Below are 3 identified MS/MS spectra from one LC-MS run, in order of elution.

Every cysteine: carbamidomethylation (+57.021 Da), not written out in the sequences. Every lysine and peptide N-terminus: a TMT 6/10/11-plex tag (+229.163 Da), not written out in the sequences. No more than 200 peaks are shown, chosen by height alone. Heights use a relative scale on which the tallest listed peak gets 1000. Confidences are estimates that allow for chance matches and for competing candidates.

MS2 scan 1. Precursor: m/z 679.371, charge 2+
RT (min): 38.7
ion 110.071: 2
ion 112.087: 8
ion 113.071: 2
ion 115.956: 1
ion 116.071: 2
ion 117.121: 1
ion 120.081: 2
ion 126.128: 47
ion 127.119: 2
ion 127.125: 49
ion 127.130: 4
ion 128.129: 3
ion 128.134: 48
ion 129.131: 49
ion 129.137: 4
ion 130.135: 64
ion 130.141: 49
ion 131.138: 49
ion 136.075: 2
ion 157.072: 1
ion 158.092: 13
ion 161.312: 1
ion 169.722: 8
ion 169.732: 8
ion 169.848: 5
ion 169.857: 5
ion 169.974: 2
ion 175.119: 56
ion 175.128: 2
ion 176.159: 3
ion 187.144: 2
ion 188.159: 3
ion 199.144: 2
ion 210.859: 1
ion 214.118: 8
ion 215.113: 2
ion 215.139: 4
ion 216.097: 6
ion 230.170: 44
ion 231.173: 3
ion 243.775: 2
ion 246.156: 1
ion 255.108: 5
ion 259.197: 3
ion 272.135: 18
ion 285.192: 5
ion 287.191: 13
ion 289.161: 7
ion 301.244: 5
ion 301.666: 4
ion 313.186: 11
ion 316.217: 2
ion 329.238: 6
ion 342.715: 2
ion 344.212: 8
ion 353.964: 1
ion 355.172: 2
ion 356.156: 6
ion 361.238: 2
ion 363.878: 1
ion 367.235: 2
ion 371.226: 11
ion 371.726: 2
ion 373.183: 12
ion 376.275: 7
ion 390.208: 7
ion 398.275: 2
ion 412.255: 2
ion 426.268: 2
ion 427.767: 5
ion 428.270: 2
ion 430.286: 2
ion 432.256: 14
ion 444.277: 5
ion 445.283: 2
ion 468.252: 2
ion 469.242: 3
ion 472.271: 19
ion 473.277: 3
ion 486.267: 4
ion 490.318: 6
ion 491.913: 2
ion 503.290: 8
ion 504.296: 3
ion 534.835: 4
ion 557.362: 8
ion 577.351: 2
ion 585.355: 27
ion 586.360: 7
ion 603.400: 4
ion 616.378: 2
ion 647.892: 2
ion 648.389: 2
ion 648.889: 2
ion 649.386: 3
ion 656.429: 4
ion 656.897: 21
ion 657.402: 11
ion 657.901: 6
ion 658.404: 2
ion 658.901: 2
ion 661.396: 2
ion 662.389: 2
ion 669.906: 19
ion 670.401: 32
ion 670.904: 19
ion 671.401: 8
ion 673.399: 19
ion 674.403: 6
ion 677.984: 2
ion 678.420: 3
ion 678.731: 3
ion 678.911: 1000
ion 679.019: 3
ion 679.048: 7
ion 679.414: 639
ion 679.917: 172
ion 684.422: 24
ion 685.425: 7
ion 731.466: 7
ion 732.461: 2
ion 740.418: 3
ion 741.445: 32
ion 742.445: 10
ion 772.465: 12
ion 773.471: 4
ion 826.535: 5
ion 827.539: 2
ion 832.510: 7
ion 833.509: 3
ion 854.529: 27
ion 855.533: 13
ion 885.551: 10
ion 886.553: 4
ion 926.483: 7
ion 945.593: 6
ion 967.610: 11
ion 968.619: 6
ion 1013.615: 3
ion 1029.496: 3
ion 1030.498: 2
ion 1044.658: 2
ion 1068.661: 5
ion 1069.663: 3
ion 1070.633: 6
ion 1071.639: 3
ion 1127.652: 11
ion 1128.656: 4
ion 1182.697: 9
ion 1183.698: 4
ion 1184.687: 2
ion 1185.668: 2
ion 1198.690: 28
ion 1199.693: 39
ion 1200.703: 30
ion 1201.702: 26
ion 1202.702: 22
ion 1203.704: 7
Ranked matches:
1. VTFYADLSGR - fairly high
Formula: C59[13C]4H97N14[15N]O18
Bonds covered: 6 of 9
Peaks accounted for: 175.119 [y1]; 432.256 [y4]; 1029.496 [y9]; 329.238 [b1]; 430.286 [b2]; 577.351 [b3]; 740.418 [b4]; 926.483 [b6]; 158.092 [y1-NH3]; 215.113 [y2-NH3]; 301.244 [a1]; 112.087 [imm. R-NH3]; 120.081 [imm. F]; 136.075 [imm. Y]; 230.170 [cleaved tag]; 126.128 [reporter ion]; 127.119 [reporter ion]; 127.125 [reporter ion]; 127.130 [reporter ion]; 128.129 [reporter ion]; 128.134 [reporter ion]; 129.131 [reporter ion]; 129.137 [reporter ion]; 130.135 [reporter ion]; 130.141 [reporter ion]; 131.138 [reporter ion]; 231.173 [cleaved tag 13C]; 1030.498 [y9 13C]
Likely interfering peptide: GGQLVGILTNR [z=2] - 289.161 [y2]; 344.212 [b2]; 390.208 [y3]; 472.271 [b3]; 503.290 [y4]; 585.355 [b4]; 616.378 [y5]; 673.399 [y6]; 684.422 [b5]; 741.445 [b6]; 772.465 [y7]; 854.529 [b7]; 885.551 [y8]; 967.610 [b8]; 1013.615 [y9]; 1068.661 [b9]; 1070.633 [y10]; 1182.697 [b10]

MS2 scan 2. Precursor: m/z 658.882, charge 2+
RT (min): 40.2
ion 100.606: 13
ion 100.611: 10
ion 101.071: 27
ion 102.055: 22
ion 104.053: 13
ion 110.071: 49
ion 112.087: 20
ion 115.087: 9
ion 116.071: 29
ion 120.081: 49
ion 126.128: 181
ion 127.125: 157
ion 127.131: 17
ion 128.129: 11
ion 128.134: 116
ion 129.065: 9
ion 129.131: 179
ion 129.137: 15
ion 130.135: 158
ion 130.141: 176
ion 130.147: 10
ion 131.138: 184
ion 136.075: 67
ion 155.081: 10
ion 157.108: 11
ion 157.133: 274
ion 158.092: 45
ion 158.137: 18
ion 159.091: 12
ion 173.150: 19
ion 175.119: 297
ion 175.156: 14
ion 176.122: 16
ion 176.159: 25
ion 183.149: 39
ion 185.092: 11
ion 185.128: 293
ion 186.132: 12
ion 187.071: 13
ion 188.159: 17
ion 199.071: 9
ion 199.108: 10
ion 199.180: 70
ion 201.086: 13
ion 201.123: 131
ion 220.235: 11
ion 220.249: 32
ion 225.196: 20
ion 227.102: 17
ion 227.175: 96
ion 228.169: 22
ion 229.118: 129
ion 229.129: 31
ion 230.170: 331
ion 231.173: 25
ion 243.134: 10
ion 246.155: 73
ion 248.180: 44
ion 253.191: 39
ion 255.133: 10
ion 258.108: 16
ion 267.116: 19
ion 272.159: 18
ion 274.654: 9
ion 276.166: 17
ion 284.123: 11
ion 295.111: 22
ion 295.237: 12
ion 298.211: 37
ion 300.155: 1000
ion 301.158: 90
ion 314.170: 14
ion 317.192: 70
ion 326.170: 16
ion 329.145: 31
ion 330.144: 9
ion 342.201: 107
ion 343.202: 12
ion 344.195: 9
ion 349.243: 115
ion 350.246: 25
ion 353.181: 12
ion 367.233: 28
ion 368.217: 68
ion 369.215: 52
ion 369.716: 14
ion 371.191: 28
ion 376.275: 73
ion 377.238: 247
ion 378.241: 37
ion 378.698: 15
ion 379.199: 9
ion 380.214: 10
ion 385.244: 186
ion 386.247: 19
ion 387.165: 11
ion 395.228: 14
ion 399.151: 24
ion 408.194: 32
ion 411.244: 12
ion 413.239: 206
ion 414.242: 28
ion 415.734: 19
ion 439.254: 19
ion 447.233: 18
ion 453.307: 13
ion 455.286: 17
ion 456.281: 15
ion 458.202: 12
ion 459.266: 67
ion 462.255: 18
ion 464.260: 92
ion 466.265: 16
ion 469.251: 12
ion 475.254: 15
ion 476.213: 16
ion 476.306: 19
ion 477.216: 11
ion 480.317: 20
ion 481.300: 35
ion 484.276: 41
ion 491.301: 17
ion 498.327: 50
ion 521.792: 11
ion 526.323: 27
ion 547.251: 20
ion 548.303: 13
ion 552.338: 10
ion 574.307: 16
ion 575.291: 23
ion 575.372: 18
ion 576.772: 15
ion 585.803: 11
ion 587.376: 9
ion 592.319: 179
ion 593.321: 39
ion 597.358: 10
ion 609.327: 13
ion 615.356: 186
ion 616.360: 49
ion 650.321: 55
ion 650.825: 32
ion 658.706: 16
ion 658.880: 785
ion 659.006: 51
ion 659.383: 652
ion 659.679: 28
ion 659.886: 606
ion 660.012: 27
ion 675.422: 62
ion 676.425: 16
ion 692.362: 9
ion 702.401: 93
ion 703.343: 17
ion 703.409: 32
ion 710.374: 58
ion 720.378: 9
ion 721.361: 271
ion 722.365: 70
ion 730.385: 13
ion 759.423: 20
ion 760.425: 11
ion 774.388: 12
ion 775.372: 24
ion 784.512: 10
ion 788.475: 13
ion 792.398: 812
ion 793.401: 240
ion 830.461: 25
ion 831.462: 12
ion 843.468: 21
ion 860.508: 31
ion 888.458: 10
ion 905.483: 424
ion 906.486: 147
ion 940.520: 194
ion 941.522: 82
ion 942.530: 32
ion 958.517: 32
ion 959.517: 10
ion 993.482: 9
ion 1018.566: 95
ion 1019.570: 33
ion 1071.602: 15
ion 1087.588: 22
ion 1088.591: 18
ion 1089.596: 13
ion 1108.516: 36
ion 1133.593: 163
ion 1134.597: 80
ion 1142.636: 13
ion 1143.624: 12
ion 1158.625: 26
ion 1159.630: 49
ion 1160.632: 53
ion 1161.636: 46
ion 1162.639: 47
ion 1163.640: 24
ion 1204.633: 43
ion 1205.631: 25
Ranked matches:
1. FPLDGAQLAR - high
Formula: C57[13C]4H98N15[15N]O16
Bonds covered: 9 of 9
Peaks accounted for: 175.119 [y1]; 246.155 [y2]; 615.356 [y6]; 730.385 [y7]; 843.468 [y8]; 940.520 [y9]; 377.238 [b1]; 587.376 [b3]; 702.401 [b4]; 759.423 [b5]; 830.461 [b6]; 958.517 [b7]; 1071.602 [b8]; 1142.636 [b9]; 157.108 [y1-H2O]; 158.092 [y1-NH3]; 229.129 [y2-NH3]; 462.255 [y9-NH3²⁺]; 456.281 [b2-H2O]; 349.243 [a1]; 658.880 [precursor²⁺]; 326.170 [int PLD]; 101.071 [imm. Q]; 112.087 [imm. R-NH3]; 120.081 [imm. F]; 230.170 [cleaved tag]; 126.128 [reporter ion]; 127.125 [reporter ion]; 127.131 [reporter ion]; 128.129 [reporter ion]; 128.134 [reporter ion]; 129.131 [reporter ion]; 129.137 [reporter ion]; 130.135 [reporter ion]; 130.141 [reporter ion]; 130.147 [reporter ion]; 131.138 [reporter ion]; 176.122 [y1 13C]; 231.173 [cleaved tag 13C]; 350.246 [a1 13C]; 378.241 [b1 13C]; 616.360 [y6 13C]; 659.383 [precursor²⁺ 13C]; 659.886 [precursor²⁺ 13C2]; 703.409 [b4 13C]; 760.425 [b5 13C]; 831.462 [b6 13C]; 941.522 [y9 13C]; 942.530 [y9 13C2]; 959.517 [b7 13C]

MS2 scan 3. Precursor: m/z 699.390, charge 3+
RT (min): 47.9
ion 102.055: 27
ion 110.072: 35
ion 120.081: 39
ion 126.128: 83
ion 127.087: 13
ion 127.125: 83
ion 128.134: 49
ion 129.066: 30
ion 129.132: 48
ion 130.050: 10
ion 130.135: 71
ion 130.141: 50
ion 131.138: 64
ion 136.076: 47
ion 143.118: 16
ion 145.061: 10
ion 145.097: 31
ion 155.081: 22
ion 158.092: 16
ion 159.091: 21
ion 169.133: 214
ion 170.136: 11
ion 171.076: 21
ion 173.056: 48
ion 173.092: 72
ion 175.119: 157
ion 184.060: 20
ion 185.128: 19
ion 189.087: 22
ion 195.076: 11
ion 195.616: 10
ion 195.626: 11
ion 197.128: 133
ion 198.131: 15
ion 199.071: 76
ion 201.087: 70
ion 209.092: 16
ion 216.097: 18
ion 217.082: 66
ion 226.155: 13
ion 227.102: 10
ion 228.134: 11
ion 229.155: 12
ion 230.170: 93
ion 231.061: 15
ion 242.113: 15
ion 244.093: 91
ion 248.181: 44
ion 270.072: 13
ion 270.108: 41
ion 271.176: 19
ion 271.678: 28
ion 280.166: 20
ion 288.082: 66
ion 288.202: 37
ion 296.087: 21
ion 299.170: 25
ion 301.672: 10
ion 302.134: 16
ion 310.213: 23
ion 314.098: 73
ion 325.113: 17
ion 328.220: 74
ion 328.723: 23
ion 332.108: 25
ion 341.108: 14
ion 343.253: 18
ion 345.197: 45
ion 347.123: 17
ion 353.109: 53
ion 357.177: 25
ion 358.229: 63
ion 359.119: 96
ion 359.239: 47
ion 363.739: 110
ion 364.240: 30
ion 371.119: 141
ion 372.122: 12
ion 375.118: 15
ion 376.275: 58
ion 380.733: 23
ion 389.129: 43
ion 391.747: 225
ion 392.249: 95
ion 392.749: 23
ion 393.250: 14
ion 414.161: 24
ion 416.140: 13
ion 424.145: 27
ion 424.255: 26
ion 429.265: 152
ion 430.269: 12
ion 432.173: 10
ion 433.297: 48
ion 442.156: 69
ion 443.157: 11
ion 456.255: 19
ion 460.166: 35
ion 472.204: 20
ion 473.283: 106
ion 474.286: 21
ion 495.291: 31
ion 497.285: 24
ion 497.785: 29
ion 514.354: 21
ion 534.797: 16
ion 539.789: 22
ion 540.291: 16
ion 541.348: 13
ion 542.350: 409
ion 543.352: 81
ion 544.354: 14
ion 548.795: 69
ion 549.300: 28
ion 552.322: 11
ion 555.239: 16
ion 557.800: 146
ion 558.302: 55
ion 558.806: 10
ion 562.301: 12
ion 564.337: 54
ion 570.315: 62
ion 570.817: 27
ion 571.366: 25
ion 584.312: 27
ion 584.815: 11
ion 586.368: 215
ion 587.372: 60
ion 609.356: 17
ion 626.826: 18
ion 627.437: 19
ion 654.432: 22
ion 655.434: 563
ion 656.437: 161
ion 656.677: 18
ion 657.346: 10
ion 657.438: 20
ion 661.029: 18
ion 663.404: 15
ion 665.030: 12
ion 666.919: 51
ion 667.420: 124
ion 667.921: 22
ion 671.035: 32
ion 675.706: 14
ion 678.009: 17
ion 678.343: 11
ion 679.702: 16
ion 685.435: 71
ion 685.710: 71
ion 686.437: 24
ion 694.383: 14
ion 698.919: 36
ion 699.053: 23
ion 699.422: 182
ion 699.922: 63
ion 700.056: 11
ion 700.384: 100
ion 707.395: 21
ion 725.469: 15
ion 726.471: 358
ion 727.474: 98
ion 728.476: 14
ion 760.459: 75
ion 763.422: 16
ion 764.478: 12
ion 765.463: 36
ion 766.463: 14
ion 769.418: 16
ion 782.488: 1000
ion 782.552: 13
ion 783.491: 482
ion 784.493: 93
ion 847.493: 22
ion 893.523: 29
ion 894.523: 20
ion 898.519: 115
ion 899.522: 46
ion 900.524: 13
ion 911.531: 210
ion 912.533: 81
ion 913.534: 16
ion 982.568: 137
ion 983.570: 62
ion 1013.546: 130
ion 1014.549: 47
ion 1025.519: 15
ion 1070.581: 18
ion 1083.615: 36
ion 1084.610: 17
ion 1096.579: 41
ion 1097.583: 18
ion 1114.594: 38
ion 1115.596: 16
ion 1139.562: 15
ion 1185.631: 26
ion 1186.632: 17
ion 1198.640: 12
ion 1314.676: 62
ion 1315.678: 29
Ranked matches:
1. QALLAGDDTAEPVLNALR - high
Formula: C88[13C]4H155N24[15N]O30
Bonds covered: 16 of 17
Peaks accounted for: 175.119 [y1]; 288.202 [y2]; 359.239 [y3]; 473.283 [y4]; 586.368 [y5]; 685.435 [y6]; 782.488 [y7]; 391.747 [y7²⁺]; 911.531 [y8]; 982.568 [y9]; 1083.615 [y10]; 1198.640 [y11]; 358.229 [b1]; 429.265 [b2]; 542.350 [b3]; 655.434 [b4]; 726.471 [b5]; 898.519 [b7]; 1013.546 [b8]; 1114.594 [b9]; 1185.631 [b10]; 1314.676 [b11]; 158.092 [y1-NH3]; 271.176 [y2-NH3]; 456.255 [y4-NH3]; 765.463 [y7-NH3]; 893.523 [y8-H2O]; 1096.579 [b9-H2O]; 514.354 [a3]; 627.437 [a4]; 129.066 [int AG]; 145.061 [int GD-CO]; 145.097 [int TA-CO]; 155.081 [int TA-H2O]; 169.133 [int PV-CO]; 173.056 [int GD]; 173.092 [int TA]; 185.128 [int AL]; 189.087 [int DT-CO]; 197.128 [int PV]; 199.071 [int DT-H2O]; 201.087 [int AE]; 209.092 [int EP-H2O]; 217.082 [int DT]; 227.102 [int EP]; 228.134 [int LN]; 231.061 [int DD]; 244.093 [int AGD]; 288.082 [int GDD]; 299.170 [int LNA]; 302.134 [int TAE]; 310.213 [int PVL]; 314.098 [int DDT-H2O]; 332.108 [int DDT]; 357.177 [int LAGD]; 359.119 [int AGDD]; 389.129 [int GDDT]; 424.255 [int PVLN]; 495.291 [int PVLNA]; 102.055 [imm. E]; 230.170 [cleaved tag]; 126.128 [reporter ion]; 127.125 [reporter ion]; 128.134 [reporter ion]; 129.132 [reporter ion]; 130.135 [reporter ion]; 130.141 [reporter ion]; 131.138 [reporter ion]; 170.136 [int PV-CO 13C]; 198.131 [int PV 13C]; 392.249 [y7²⁺ 13C]; 392.749 [y7²⁺ 13C2]; 393.250 [y7²⁺ 13C3]; 430.269 [b2 13C]; 474.286 [y4 13C]; 543.352 [b3 13C]; 544.354 [b3 13C2]; 587.372 [y5 13C]; 656.437 [b4 13C]; 657.438 [b4 13C2]; 686.437 [y6 13C]; 727.474 [b5 13C]; 728.476 [b5 13C2]; 766.463 [y7-NH3 13C]; 783.491 [y7 13C]; 784.493 [y7 13C2]; 894.523 [y8-H2O 13C]; 899.522 [b7 13C]; 900.524 [b7 13C2]; 912.533 [y8 13C]; 913.534 [y8 13C2]; 983.570 [y9 13C]; 1014.549 [b8 13C]; 1084.610 [y10 13C]; 1097.583 [b9-H2O 13C]; 1115.596 [b9 13C]; 1186.632 [b10 13C]; 1315.678 [b11 13C]
Likely interfering peptide: IVM[+15.9949]SSFDNLSPVMGK [z=3] - 376.275 [y1]; 433.297 [y2]; 564.337 [y3]; 663.404 [y4]; 760.459 [y5]; 763.422 [b5]; 847.493 [y6]; 1025.519 [b7]; 1139.562 [b8]

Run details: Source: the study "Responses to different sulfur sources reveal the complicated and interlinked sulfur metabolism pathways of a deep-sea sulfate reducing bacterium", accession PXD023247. Taxon: Oceanidesulfovibrio marinus. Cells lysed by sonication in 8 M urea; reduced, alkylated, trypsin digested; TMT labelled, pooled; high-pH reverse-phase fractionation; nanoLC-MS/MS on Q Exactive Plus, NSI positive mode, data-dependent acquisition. Experimental condition: run type: fraction series; strain: CS1; material: cells. Enzyme: trypsin. The mass spectrometer used was Q Exactive Plus, with HCD as the fragmentation method.